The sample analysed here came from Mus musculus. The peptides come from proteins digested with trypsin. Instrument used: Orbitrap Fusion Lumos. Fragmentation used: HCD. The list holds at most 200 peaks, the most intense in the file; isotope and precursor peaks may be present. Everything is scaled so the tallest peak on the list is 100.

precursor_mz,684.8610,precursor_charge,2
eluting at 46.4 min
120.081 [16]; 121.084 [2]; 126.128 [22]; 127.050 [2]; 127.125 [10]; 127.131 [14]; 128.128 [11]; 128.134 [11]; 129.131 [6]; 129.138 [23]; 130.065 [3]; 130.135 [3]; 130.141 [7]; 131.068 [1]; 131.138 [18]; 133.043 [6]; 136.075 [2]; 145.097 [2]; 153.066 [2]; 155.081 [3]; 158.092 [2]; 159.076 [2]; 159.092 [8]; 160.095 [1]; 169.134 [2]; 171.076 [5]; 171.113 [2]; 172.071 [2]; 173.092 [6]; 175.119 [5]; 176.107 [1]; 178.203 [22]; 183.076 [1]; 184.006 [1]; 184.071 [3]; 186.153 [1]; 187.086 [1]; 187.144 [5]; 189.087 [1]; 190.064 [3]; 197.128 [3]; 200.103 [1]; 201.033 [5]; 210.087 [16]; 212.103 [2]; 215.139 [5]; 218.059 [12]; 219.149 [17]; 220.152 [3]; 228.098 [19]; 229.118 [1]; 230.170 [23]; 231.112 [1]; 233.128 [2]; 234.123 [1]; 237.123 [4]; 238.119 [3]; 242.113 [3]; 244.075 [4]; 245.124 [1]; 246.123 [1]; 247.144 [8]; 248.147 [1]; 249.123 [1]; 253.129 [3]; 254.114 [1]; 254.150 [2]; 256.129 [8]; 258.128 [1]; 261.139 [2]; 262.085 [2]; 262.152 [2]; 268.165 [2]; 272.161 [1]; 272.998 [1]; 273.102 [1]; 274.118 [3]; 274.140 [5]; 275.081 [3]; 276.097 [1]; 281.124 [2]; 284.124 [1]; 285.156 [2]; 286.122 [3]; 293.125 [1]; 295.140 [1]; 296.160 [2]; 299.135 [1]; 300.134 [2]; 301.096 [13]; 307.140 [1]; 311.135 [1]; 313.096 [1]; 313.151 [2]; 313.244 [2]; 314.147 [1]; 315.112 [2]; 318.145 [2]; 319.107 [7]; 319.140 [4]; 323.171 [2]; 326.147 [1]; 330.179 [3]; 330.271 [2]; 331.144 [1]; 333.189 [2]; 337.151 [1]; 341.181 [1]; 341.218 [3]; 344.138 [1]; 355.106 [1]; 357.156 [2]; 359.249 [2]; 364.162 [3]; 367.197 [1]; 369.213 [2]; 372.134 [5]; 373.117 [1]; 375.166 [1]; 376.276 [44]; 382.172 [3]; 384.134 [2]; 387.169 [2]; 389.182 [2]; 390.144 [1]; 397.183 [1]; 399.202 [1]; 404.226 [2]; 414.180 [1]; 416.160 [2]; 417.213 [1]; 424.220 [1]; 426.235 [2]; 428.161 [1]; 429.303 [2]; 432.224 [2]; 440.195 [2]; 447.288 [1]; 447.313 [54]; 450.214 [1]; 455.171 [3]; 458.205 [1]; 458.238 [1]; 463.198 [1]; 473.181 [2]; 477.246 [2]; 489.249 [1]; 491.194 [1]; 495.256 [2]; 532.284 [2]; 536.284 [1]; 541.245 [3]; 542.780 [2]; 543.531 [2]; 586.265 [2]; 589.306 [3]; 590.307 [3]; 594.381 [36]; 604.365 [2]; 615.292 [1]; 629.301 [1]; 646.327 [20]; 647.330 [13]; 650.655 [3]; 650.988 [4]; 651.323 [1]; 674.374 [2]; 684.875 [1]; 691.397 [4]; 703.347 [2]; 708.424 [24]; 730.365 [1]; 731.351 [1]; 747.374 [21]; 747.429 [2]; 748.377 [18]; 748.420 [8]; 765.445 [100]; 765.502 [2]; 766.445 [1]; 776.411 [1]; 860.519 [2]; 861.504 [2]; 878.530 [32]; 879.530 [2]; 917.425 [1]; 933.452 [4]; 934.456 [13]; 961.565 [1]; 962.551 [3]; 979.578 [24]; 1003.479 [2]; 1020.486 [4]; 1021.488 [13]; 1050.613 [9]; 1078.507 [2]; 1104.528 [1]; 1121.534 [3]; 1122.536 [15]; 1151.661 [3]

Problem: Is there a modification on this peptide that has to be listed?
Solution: Yes: carbamidomethylation on C2 and a TMT 6/10/11-plex tag on K11.

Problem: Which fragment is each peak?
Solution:
ion	m/z
y5	765.445
y2	447.313
y1	376.276
y3	594.381
y6	878.530
y4	708.424
y7	979.578
reporter	129.138
tag ion	230.170
reporter	126.128
reporter	131.138
immonium F	120.081
reporter	127.131
b3-H2O	301.096
b2	218.059
reporter	128.128
reporter	128.134
reporter	127.125
y8	1050.613
TAT-H2O internal	256.129
y5-NH3	748.420
reporter	130.141
b3	319.107
reporter	129.131
TA internal	173.092
immonium C(cam)	133.043
TAT internal	274.140
b4-H2O	372.134
TL-CO internal	187.144
TL internal	215.139
y4-NH3	691.397
GNF internal	319.140
C(+57.02)T-H2O internal	244.075
y9	1151.661
reporter	130.135
y7-NH3	962.551
TA-H2O internal	155.081
a2	190.064
TL-H2O internal	197.128
TA-CO internal	145.097
immonium F M+1	121.084
b5-H2O	473.181
TLG-H2O internal	254.150
LGNF internal	432.224
y6-NH3	861.504
LG internal	171.113
GN internal	172.071
LGN internal	285.156
y2-H2O	429.303
C(+57.02)T internal	262.085
y1-NH3	359.249
b6-H2O	586.265
y6 M+1	879.530
y7-H2O	961.565
b4	390.144
a5	463.198
y5 M+1	766.445
TLG internal	272.161
b5	491.194

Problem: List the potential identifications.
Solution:
  GC(+57.02)TATLGNFAK(+229.16) - confident, 99%

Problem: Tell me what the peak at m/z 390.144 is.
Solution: The peak at m/z 390.144 is assigned to b4, which represents the first 4 residues (GCTA), charge 1+.

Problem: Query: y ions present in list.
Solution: y1, y2, y3, y4, y5, y6, y7, y8 and y9.

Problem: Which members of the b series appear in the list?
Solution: b2, b3, b4 and b5.